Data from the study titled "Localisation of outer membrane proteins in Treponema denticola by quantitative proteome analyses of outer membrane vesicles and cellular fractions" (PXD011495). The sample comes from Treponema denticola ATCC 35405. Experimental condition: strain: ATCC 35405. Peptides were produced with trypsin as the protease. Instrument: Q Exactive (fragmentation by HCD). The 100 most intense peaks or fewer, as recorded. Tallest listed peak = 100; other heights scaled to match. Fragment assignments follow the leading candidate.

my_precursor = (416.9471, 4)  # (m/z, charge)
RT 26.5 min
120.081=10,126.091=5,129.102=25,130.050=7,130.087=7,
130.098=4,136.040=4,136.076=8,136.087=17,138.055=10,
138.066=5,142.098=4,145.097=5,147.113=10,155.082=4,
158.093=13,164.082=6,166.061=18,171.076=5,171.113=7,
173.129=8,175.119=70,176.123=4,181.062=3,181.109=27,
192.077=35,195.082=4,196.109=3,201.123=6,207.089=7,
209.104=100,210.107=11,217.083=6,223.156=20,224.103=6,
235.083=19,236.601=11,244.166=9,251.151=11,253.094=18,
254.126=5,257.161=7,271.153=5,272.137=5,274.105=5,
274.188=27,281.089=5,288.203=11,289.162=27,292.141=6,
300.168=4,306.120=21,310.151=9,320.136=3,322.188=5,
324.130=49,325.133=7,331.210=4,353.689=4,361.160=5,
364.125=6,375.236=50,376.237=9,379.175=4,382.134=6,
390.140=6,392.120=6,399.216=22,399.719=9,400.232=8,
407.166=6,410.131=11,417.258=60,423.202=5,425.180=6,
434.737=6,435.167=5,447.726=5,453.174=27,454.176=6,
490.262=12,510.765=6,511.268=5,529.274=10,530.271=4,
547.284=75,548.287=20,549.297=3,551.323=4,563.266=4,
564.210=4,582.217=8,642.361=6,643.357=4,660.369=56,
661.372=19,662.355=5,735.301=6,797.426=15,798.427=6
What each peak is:
* 175.119 = y1 +R
* 274.188 = y2 +V
* 375.236 = y3 +T
* 490.262 = y4 +D
* 547.284 = y5 +G
* 660.369 = y6 +I
* 797.426 = y7 +H
* 399.216 = y7 2+
* 434.737 = y8 2+ +A
* 209.104 = b2 +AH
* 324.130 = b3 +D
* 453.174 = b4 +E
* 582.217 = b5 +E
* 158.093 = y1-NH3
* 257.161 = y2-NH3
* 529.274 = y5-H2O
* 642.361 = y6-H2O
* 306.120 = b3-H2O
* 435.167 = b4-H2O
* 564.210 = b5-H2O
* 181.109 = a2
* 425.180 = a4
* 171.113 = IG internal
* 173.129 = TV-CO internal
* 201.123 = TV internal
* 217.083 = DT internal
* 223.156 = HI-CO internal
* 251.151 = HI internal
* 253.094 = HD internal
* 274.105 = GDT internal
* 292.141 = TAH-H2O internal
* 310.151 = TAH internal
* 322.188 = AHI internal
* 364.125 = HDE-H2O internal
* 382.134 = HDE internal
* 423.202 = HIGD internal
* 176.123 = y1 M+1
* 210.107 = b2 M+1
* 325.133 = b3 M+1
* 376.237 = y3 M+1
* 399.719 = y7 2+ M+1
* 454.176 = b4 M+1
* 548.287 = y5 M+1
* 661.372 = y6 M+1
* 798.427 = y7 M+1
Rank 1: AHDEENTAHIGDTVR
Conf.: 99%
Other contenders: n/a
Modifications: none | Formula: C67H105N23O27 | Intensity explained: 63% | Cleavages seen: 12 of 14 | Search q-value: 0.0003 | Protein: Small ribosomal subunit protein uS17 (rpsQ, Q73PM3) | Location: 53-67 | Precursor neutral mass: 1663.759 Da